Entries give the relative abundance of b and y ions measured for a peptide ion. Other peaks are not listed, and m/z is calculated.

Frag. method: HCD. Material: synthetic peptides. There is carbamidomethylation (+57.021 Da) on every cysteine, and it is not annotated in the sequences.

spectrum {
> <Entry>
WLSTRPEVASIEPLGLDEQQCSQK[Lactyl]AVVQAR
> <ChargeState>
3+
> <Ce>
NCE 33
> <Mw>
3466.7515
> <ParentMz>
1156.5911
M/Z I ion
175.119 100 y1
246.156 18 y2
374.215 40 y3
473.283 48 y4
572.352 26 y5
643.389 33 y6
843.505 17 y7
1058.595 28 y9
1240.668 14 b11
1369.711 73 b12
}

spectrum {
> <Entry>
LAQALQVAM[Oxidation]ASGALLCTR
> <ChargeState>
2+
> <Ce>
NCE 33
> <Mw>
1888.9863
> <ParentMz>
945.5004
M/Z I ion
175.119 99 y1
185.128 52 b2
313.187 100 b3
384.224 52 b4
497.308 28 b5
}

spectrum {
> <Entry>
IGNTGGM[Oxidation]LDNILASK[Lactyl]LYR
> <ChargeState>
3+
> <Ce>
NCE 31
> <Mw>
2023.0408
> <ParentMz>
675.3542
M/Z I ion
171.113 25 b2
175.119 100 y1
285.156 17 b3
338.182 47 y2
369.711 18 y5(2+)
386.203 15 b4
405.229 8 y6(2+)
451.266 25 y3
647.282 6 b7
651.382 12 y4
689.390 1 y11(2+)
738.414 54 y5
760.366 1 b8
762.908 2 y12(2+)
791.419 99 y13(2+)
809.452 49 y6
875.393 7 b9
922.536 47 y7
989.436 40 b10
1035.620 8 y8
1102.520 3 b11
1215.604 12 b12
1264.690 3 y10
1686.873 4 b16
}